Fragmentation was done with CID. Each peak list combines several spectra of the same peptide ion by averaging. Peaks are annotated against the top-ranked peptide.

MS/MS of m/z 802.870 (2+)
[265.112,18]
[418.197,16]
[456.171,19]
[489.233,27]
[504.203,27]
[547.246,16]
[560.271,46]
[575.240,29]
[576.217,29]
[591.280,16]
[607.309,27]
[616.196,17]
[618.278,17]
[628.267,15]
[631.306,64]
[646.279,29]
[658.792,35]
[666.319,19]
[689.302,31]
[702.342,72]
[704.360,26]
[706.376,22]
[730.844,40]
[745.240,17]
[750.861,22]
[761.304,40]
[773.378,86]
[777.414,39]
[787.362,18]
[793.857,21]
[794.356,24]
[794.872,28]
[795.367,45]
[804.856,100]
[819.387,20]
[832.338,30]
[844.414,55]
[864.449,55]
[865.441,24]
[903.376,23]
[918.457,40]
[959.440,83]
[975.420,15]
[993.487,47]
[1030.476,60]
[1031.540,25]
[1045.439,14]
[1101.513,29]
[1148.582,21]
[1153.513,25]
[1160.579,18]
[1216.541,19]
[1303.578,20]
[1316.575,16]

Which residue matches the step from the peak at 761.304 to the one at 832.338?
Measured gap 71.034 versus residue mass 71.037: a match to alanine (A).

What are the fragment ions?
418.197 y3, 489.233 y4, 504.203 b5, 547.246 a6, 560.271 y5, 575.240 b6, 618.278 a7, 628.267 b7-H2O, 631.306 y6, 646.279 b7, 702.342 y7, 761.304 b8, 773.378 y8, 793.857 prec-H2O^2, 794.356 prec-H2O^2 isotope, 832.338 b9, 844.414 y9, 903.376 b10, 959.440 y10, 1030.476 y11, 1045.439 b12, 1101.513 y12, 1216.541 y13, 1303.578 y14

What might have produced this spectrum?
* MGLSDAADAAAAAAENR (confidence 0.99)

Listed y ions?
y3, y4, y5, y6, y7, y8, y9, y10, y11, y12, y13 and y14.

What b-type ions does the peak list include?
b5, b6, b7, b8, b9, b10 and b12.

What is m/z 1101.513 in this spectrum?
The peak at m/z 1101.513 comes from y12, that is, the last 12 residues (AADAAAAAAENR), charge 1+.